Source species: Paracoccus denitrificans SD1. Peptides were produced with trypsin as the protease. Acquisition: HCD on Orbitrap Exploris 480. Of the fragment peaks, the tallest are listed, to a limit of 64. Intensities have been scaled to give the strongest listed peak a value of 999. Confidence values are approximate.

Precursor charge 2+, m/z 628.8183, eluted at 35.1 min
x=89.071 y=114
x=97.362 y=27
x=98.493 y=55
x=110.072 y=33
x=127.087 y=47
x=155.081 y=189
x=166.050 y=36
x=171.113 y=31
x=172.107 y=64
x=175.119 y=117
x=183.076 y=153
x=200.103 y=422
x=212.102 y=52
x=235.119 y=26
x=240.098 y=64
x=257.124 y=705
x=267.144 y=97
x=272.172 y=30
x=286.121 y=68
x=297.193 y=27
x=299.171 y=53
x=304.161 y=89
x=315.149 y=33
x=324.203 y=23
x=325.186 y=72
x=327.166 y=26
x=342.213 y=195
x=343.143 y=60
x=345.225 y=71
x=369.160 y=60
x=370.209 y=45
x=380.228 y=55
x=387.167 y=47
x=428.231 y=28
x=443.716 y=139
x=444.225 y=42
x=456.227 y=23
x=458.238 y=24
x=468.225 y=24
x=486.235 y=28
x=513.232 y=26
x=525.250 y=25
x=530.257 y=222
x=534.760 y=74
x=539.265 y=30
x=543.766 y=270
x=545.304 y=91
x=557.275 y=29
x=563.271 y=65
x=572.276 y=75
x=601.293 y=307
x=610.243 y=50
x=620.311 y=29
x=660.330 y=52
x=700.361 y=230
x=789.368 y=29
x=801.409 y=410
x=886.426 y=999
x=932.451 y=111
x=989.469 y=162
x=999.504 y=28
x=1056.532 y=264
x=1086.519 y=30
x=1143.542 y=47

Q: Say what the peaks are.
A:
* 801.409 = y7
* 601.293 = y5
* 543.766 = y10^2
* 700.361 = y6
* 530.257 = y4
* 989.469 = y9
* 175.119 = y1
* 932.451 = y8
* 304.161 = y2
* 572.276 = y11^2
* 534.760 = y10-H2O^2
* 325.186 = b4
* 286.121 = int PGM
* 563.271 = y11-H2O^2
* 343.143 = int GPGM
* 212.102 = int GPG
* 1143.542 = y11
* 387.167 = int PGMT
* 171.113 = b2
* 1086.519 = y10
* 539.265 = b6-H2O
* 557.275 = b6
* 486.235 = y9-H2O^2
* 428.231 = a5
* 297.193 = a4
* 513.232 = y4-NH3
* 456.227 = b5

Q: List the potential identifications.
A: IGPGMTVAPEER - 0.99

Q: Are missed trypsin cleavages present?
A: Missed sites: 0.

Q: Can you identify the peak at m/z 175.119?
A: The m/z 175.119 peak is y1, meaning the last residue (R), charge 1+.

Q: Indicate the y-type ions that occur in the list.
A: y1, y2, y4, y5, y6, y7, y8, y9, y10 and y11.